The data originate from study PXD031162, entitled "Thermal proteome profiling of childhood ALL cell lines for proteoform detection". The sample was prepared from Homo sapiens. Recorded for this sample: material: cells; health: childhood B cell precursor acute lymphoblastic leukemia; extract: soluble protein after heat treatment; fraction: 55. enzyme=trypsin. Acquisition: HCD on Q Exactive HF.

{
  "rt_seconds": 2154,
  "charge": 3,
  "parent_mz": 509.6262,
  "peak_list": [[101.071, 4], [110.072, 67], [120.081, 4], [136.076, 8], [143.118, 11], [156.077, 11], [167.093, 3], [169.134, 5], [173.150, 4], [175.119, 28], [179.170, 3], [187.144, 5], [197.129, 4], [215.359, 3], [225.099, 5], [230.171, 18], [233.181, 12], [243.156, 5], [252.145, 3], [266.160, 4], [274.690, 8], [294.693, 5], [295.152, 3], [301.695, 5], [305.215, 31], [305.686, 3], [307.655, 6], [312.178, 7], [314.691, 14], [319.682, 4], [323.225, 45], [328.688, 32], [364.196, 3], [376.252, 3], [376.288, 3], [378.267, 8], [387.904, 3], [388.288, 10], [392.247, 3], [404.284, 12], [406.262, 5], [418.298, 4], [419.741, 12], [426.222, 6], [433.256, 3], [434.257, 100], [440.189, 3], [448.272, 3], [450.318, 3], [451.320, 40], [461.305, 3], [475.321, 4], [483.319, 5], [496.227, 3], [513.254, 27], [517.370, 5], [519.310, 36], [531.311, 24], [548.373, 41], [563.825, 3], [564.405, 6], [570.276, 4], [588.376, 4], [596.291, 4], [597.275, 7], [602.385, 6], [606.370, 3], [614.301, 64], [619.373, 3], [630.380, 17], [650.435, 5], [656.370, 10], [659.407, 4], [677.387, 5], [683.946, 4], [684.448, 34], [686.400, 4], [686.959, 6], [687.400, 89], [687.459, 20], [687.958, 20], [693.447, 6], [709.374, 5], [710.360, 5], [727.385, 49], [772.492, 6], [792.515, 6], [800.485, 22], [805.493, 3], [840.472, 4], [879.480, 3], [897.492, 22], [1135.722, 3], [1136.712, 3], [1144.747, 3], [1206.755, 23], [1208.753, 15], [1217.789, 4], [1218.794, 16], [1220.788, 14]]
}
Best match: (tmtpro)-EPVGILTSNHR (0.99)
PTMs: a TMTpro tag on the N-terminus | Theoretical neutral mass: 1525.8537 Da | Mass error: +2.0 ppm | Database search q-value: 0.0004 | From protein: Carnitine O-acetyltransferase (CRAT, P43155) | Residues: 246-256 | Species: Homo sapiens
Fragment ions: 110.07 (immonium H) | 169.13 (int(PV-CO)) | 175.12 (y1+) | 197.13 (int(PV)) | 295.15 (y2-NH3+) | 305.22 (cleaved tag) | 307.66 (y5++) | 312.18 (y2+) | 364.20 (y6++) | 406.26 (a1+) | 426.22 (y3+) | 434.26 (b1+) | 440.19 (int(TSNH)) | 496.23 (y4-NH3+) | 513.25 (y4+) | 531.31 (b2+) | 596.29 (y5-H2O+) | 597.28 (y5-NH3+) | 602.39 (a3+) | 614.30 (y5+) | 630.38 (b3+) | 659.41 (a4+) | 687.40 (b4+) | 709.37 (y6-H2O+) | 710.36 (y6-NH3+) | 727.39 (y6+) | 772.49 (a5+) | 800.49 (b5+) | 840.47 (y7+) | 879.48 (y8-H2O+) | 897.49 (y8+)